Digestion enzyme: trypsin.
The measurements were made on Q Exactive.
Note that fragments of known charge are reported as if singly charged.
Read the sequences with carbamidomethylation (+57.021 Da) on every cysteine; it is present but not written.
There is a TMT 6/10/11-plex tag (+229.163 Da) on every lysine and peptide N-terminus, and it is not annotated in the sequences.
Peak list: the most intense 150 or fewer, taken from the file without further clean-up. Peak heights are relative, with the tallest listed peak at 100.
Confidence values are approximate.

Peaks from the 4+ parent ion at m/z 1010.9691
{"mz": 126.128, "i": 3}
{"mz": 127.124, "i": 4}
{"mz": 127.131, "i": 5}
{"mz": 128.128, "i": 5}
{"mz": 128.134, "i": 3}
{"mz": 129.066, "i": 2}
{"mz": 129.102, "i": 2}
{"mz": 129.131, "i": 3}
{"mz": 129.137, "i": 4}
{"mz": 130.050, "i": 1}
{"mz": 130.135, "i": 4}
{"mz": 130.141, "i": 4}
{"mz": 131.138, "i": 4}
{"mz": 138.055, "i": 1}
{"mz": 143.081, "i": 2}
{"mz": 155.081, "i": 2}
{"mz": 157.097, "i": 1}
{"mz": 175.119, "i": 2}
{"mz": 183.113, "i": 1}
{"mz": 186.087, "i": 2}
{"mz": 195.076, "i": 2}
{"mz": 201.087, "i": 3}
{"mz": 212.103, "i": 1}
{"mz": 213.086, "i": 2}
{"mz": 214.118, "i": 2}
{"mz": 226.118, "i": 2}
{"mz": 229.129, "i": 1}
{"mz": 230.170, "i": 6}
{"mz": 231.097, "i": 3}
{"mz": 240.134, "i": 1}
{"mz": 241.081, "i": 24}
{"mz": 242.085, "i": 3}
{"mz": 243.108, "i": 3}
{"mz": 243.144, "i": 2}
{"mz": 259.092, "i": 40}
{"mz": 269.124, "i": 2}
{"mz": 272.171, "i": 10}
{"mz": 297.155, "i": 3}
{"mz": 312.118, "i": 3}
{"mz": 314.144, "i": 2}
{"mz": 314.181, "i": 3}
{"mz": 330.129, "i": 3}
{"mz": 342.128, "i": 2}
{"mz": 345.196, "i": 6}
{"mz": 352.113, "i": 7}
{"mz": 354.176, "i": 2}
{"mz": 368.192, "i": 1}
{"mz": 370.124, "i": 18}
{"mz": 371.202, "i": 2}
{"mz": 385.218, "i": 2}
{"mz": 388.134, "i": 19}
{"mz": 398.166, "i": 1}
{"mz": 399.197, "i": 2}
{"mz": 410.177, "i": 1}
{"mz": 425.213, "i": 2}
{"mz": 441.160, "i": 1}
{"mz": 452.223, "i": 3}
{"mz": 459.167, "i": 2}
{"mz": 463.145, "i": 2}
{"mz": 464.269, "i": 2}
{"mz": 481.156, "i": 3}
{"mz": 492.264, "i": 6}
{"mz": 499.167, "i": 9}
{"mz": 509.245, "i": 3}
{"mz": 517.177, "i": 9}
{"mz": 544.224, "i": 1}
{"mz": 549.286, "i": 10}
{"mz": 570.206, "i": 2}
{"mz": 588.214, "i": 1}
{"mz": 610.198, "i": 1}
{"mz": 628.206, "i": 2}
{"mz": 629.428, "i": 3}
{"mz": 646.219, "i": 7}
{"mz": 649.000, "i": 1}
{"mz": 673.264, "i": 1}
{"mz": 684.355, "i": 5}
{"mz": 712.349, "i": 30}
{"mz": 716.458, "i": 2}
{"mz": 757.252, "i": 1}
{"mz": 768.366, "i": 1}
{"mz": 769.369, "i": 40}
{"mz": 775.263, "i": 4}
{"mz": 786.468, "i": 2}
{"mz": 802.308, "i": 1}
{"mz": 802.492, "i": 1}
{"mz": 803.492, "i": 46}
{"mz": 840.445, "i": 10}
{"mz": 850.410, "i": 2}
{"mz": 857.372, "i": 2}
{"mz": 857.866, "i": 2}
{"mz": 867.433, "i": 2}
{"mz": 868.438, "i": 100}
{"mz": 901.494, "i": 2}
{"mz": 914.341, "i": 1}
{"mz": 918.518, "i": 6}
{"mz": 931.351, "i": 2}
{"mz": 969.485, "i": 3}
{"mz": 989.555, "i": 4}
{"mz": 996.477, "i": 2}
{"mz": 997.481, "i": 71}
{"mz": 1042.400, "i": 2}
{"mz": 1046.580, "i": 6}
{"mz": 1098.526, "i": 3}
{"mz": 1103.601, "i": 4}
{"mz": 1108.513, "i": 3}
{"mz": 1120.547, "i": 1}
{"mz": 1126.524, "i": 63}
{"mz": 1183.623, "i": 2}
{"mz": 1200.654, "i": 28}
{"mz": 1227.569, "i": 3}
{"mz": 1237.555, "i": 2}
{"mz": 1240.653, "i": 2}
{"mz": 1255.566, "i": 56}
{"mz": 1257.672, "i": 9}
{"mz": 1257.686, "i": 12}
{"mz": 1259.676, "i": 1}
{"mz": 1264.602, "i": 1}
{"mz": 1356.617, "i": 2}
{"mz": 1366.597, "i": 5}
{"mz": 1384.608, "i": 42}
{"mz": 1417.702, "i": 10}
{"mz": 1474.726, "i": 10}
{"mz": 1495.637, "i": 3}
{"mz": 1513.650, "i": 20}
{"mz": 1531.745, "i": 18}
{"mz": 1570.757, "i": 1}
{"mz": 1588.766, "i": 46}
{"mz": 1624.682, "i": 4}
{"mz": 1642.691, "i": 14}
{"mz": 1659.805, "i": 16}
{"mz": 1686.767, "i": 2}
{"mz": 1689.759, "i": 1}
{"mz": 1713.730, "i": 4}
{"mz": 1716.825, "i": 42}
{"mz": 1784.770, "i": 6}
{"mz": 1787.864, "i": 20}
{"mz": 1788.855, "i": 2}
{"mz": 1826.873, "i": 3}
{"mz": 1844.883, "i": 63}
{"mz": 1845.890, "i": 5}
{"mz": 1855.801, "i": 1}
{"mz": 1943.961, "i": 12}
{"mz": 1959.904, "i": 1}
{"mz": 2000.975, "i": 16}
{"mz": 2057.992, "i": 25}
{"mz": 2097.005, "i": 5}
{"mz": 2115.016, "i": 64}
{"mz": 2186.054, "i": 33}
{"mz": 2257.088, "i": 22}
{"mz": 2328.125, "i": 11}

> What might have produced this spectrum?
DFGYGVEEEEEEAAAAGGGVGAGAGGGCGPGGADSSKPR
Confidence in the match: high

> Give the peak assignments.
868.44 b6 | 997.48 b7 | 2115.02 y23 | 1844.88 y19 | 1126.52 b8 | 1255.57 b9 | 1588.77 y15 | 803.49 y5 | 1716.83 y17 | 1384.61 b10 | 259.09 internal-EE | 769.37 b5 | 2186.05 y24 | 712.35 b4 | 1200.65 y10 | 2057.99 y22 | 241.08 internal-EE-H2O | 2257.09 y25 | 1787.86 y18 | 1513.65 b11 | 388.13 internal-EEE | 370.12 internal-EEE-H2O | 1531.75 y14 | 1659.81 y16 | 2000.98 y21 | 1642.69 b12 | 1943.96 y20 | 2328.13 y26 | 272.17 y2 | 1474.73 y13 | 840.45 a6 | 549.29 b3 | 1417.70 y12 | 517.18 internal-EEEE | 1257.67 y11 | 230.17 intact tag | 492.26 b2 | 918.52 y6 | 1046.58 y8 | 1784.77 b14 | 345.20 b1 | 2097.01 y23-H2O | 1845.89 y19 isotope | 684.36 a4 | 128.13 reporter ion | 1366.60 b10-H2O | 127.13 reporter ion | 1713.73 b13 | 130.14 reporter ion | 1103.60 y9 | 130.14 reporter ion | 129.14 reporter ion | 989.56 y7 | 131.14 reporter ion | 1624.68 b12-H2O | 127.12 reporter ion | 231.10 internal-EE-CO | 629.43 y3 | 1227.57 a9 | 1826.87 y19-H2O | 1495.64 b11-H2O | 129.13 reporter ion | 128.13 reporter ion | 126.13 reporter ion | 330.13 internal-EEA | 201.09 internal-EA | 1098.53 a8 | 969.49 a7 | 312.12 internal-EEA-H2O | 1108.51 b8-H2O | 243.11 internal-AGGG | 242.09 internal-EE-H2O isotope | 1237.56 b9-H2O | 1356.62 a10 | 786.47 y5-NH3 | 269.12 internal-GPGG | 716.46 y4 | 143.08 internal-AA | 901.49 y6-NH3 | 175.12 y1 | 1183.62 y10-NH3 | 1788.86 y18 isotope | 214.12 internal-AAA | 464.27 a2 | 850.41 y17-NH3^2+ | 1240.65 y11-NH3 | 129.10 internal-GV-CO | 186.09 internal-AGG | 155.08 internal-GP | 129.07 internal-AG | 398.17 internal-PGGAD | 1855.80 b15 | 1570.76 y15-H2O | 212.10 internal-GPG | 1264.60 y28^2+ | 157.10 internal-GV

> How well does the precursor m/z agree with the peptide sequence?
The calculated m/z comes out at 1010.9697, for an error of -0.6 ppm.

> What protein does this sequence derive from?
Ras-related GTP-binding protein C (RRAGC, Q9HB90), residues 25 to 63.